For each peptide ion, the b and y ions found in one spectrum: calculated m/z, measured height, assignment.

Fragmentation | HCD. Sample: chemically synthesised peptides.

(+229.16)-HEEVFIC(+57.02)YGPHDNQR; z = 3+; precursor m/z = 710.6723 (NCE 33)
Masse 175.119 Int. 140 <y1>
Masse 248.639 Int. 40 <b2++>
Masse 303.178 Int. 70 <y2>
Masse 313.161 Int. 390 <b3++>
Masse 335.157 Int. 320 <y5++>
Masse 362.695 Int. 920 <b4++>
Masse 367.229 Int. 140 <b1>
Masse 383.683 Int. 450 <y6++>
Masse 412.194 Int. 420 <y7++>
Masse 417.220 Int. 470 <y3>
Masse 436.229 Int. 530 <b5++>
Masse 492.771 Int. 130 <b6++>
Masse 493.726 Int. 280 <y8++>
Masse 496.272 Int. 130 <b2>
Masse 532.247 Int. 370 <y4>
Masse 572.787 Int. 80 <b7++>
Masse 573.741 Int. 250 <y9++>
Masse 625.314 Int. 560 <b3>
Masse 630.283 Int. 100 <y10++>
Masse 654.318 Int. 10 <b8++>
Masse 669.306 Int. 190 <y5>
Masse 682.829 Int. 20 <b9++>
Masse 703.817 Int. 60 <y11++>
Masse 724.383 Int. 1000 <b4>
Masse 766.359 Int. 580 <y6>
Masse 799.885 Int. 30 <b11++>
Masse 823.381 Int. 900 <y7>
Masse 857.398 Int. 50 <b12++>
Masse 871.451 Int. 980 <b5>
Masse 882.394 Int. 20 <y14++>
Masse 914.420 Int. 20 <b13++>
Masse 978.449 Int. 40 <b14++>
Masse 984.535 Int. 420 <b6>
Masse 986.444 Int. 480 <y8>
Masse 1144.566 Int. 120 <b7>
Masse 1146.474 Int. 480 <y9>
Masse 1259.559 Int. 110 <y10>
Masse 1307.629 Int. 30 <b8>
Masse 1364.651 Int. 60 <b9>
Masse 1406.627 Int. 40 <y11>
Masse 1505.695 Int. 10 <y12>

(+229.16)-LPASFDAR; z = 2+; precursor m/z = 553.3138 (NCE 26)
Masse 175.119 Int. 40 <y1>
Masse 246.156 Int. 1000 <y2>
Masse 343.254 Int. 300 <b1>
Masse 511.344 Int. 20 <b3>
Masse 598.376 Int. 20 <b4>
Masse 745.445 Int. 20 <b5>
Masse 763.373 Int. 320 <y7>
Masse 860.472 Int. 820 <b6>
Masse 931.509 Int. 30 <b7>

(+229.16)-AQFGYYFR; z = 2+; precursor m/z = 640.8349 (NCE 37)
Masse 175.119 Int. 890 <y1>
Masse 301.207 Int. 450 <b1>
Masse 322.187 Int. 150 <y2>
Masse 429.266 Int. 480 <b2>
Masse 485.251 Int. 80 <y3>
Masse 576.334 Int. 230 <b3>
Masse 633.356 Int. 810 <b4>
Masse 648.314 Int. 40 <y4>
Masse 705.336 Int. 220 <y5>
Masse 796.419 Int. 1000 <b5>
Masse 852.404 Int. 210 <y6>
Masse 959.482 Int. 400 <b6>
Masse 980.462 Int. 270 <y7>

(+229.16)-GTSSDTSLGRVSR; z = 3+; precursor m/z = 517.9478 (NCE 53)
Masse 175.119 Int. 970 <y1>
Masse 259.164 Int. 30 <y4++>
Masse 262.151 Int. 290 <y2>
Masse 287.192 Int. 430 <b1>
Masse 287.675 Int. 80 <y5++>
Masse 361.219 Int. 330 <y3>
Masse 387.733 Int. 90 <y7++>
Masse 388.239 Int. 630 <b2>
Masse 438.257 Int. 270 <y8++>
Masse 475.271 Int. 590 <b3>
Masse 562.303 Int. 390 <b4>
Masse 574.342 Int. 50 <y5>
Masse 677.330 Int. 1000 <b5>
Masse 778.378 Int. 60 <b6>
Masse 865.410 Int. 50 <b7>
Masse 875.506 Int. 30 <y8>

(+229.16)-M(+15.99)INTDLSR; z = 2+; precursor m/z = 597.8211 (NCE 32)
Masse 175.119 Int. 320 <y1>
Masse 262.151 Int. 40 <y2>
Masse 375.235 Int. 1000 <y3>
Masse 377.206 Int. 80 <b1>
Masse 591.310 Int. 70 <y5>
Masse 604.333 Int. 30 <b3>
Masse 705.353 Int. 70 <y6>
Masse 818.437 Int. 110 <y7>
Masse 820.407 Int. 260 <b5>
Masse 933.491 Int. 40 <b6>
Masse 1020.523 Int. 40 <b7>

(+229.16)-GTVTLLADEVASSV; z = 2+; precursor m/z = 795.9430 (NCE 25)
Masse 205.118 Int. 563 <y2>
Masse 292.150 Int. 219 <y3>
Masse 363.187 Int. 156 <y4>
Masse 487.308 Int. 187 <b3>
Masse 588.355 Int. 125 <b4>
Masse 701.440 Int. 687 <b5>
Masse 814.524 Int. 1000 <b6>
Masse 885.561 Int. 750 <b7>
Masse 1000.588 Int. 406 <b8>
Masse 1129.630 Int. 906 <b9>
Masse 1228.699 Int. 656 <b10>
Masse 1299.736 Int. 312 <b11>
Masse 1386.768 Int. 187 <b12>

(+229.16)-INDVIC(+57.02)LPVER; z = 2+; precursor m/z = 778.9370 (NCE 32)
Masse 175.119 Int. 670 <y1>
Masse 304.162 Int. 50 <y2>
Masse 343.254 Int. 650 <b1>
Masse 387.202 Int. 30 <y6++>
Masse 457.297 Int. 160 <b2>
Masse 500.283 Int. 250 <y4>
Masse 572.324 Int. 1000 <b3>
Masse 613.367 Int. 140 <y5>
Masse 671.393 Int. 320 <b4>
Masse 773.397 Int. 180 <y6>
Masse 784.477 Int. 330 <b5>
Masse 886.482 Int. 230 <y7>
Masse 944.507 Int. 440 <b6>
Masse 985.550 Int. 830 <y8>
Masse 1057.591 Int. 490 <b7>
Masse 1100.577 Int. 150 <y9>
Masse 1214.620 Int. 620 <y10>
Masse 1253.713 Int. 60 <b9>
Masse 1382.755 Int. 270 <b10>

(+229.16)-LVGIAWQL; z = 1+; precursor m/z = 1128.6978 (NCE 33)
Masse 260.160 Int. 40 <y2>
Masse 343.254 Int. 480 <b1>
Masse 442.323 Int. 470 <b2>
Masse 446.240 Int. 20 <y3>
Masse 499.344 Int. 680 <b3>
Masse 612.428 Int. 830 <b4>
Masse 683.465 Int. 1000 <b5>
Masse 786.451 Int. 20 <y7>
Masse 869.545 Int. 280 <b6>
Masse 997.603 Int. 210 <b7>

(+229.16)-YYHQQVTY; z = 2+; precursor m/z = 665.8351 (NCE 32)
Masse 182.081 Int. 30 <y1>
Masse 283.129 Int. 50 <y2>
Masse 393.234 Int. 50 <b1>
Masse 411.211 Int. 580 <b4++>
Masse 475.240 Int. 1000 <b5++>
Masse 524.774 Int. 220 <b6++>
Masse 556.297 Int. 190 <b2>
Masse 575.298 Int. 50 <b7++>
Masse 693.356 Int. 450 <b3>
Masse 821.414 Int. 250 <b4>
Masse 949.473 Int. 80 <b5>
Masse 1048.541 Int. 30 <b6>

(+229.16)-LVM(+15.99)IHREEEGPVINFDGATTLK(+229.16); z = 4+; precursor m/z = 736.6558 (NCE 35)
Masse 343.254 Int. 100 <b1>
Masse 346.231 Int. 10 <y4++>
Masse 376.276 Int. 680 <y1>
Masse 442.323 Int. 50 <b2>
Masse 480.589 Int. 100 <b10+++>
Masse 489.360 Int. 510 <y2>
Masse 498.305 Int. 20 <b6++>
Masse 512.940 Int. 270 <b11+++>
Masse 545.962 Int. 120 <b12+++>
Masse 583.657 Int. 30 <b13+++>
Masse 590.407 Int. 460 <y3>
Masse 621.671 Int. 60 <b14+++>
Masse 627.347 Int. 50 <b8++>
Masse 670.694 Int. 70 <b15+++>
Masse 691.455 Int. 490 <y4>
Masse 691.869 Int. 110 <b9++>
Masse 702.442 Int. 20 <b4>
Masse 704.406 Int. 70 <y11++>
Masse 709.036 Int. 30 <b16+++>
Masse 720.379 Int. 580 <b10++>
Masse 728.044 Int. 20 <b17+++>
Masse 762.492 Int. 70 <y5>
Masse 768.906 Int. 170 <b11++>
Masse 818.440 Int. 1000 <b12++>
Masse 874.982 Int. 360 <b13++>
Masse 910.486 Int. 20 <y15++>
Masse 932.003 Int. 380 <b14++>
Masse 934.541 Int. 180 <y7>
Masse 1005.538 Int. 40 <b15++>
Masse 1063.051 Int. 60 <b16++>
Masse 1081.609 Int. 60 <y8>
Masse 1091.562 Int. 50 <b17++>
Masse 1127.080 Int. 30 <b18++>
Masse 1195.652 Int. 20 <y9>

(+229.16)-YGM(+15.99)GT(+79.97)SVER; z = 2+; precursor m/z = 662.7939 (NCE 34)
Masse 175.119 Int. 1000 <y1>
Masse 304.162 Int. 230 <y2>
Masse 393.234 Int. 330 <b1>
Masse 403.230 Int. 120 <y3>
Masse 450.255 Int. 100 <b2>
Masse 490.262 Int. 710 <y4>
Masse 597.290 Int. 70 <b3>
Masse 1150.469 Int. 40 <b8>